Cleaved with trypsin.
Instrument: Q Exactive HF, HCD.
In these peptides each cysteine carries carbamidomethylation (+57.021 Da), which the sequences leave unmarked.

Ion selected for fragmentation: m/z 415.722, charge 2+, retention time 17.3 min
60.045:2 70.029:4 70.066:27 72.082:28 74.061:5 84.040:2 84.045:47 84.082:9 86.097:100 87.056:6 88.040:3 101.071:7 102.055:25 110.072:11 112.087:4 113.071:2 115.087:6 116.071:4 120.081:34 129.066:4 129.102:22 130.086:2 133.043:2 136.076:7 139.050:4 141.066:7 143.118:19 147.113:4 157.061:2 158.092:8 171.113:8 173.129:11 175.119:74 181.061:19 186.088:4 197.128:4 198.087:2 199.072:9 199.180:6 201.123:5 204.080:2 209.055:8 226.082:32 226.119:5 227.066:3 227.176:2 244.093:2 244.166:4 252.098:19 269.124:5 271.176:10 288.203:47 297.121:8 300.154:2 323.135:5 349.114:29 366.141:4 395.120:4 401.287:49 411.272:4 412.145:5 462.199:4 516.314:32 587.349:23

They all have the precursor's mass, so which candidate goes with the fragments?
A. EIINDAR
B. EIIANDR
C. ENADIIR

Chosen: C (ENADIIR). Matched b and y ions: 1 for A, 1 for B and 6 for C.

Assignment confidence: high
Identified fragments: y(1)+ (175.119); y(2)+ (288.203); y(3)+ (401.287); y(4)+ (516.314); y(5)+ (587.349); b(2)+ (244.093); y(1)-NH3+ (158.092); y(2)-NH3+ (271.176); b(2)-H2O+ (226.082); b(2)-NH3+ (227.066); b(3)-H2O+ (297.121); b(4)-H2O+ (412.145); a(1)+ (102.055); internal NA (186.088); internal II-CO (199.180); internal II (227.176); internal ADI (300.154); imm. E-H2O (84.045); imm. L/I (86.097); imm. N (87.056); imm. D (88.040); imm. R-NH3 (112.087)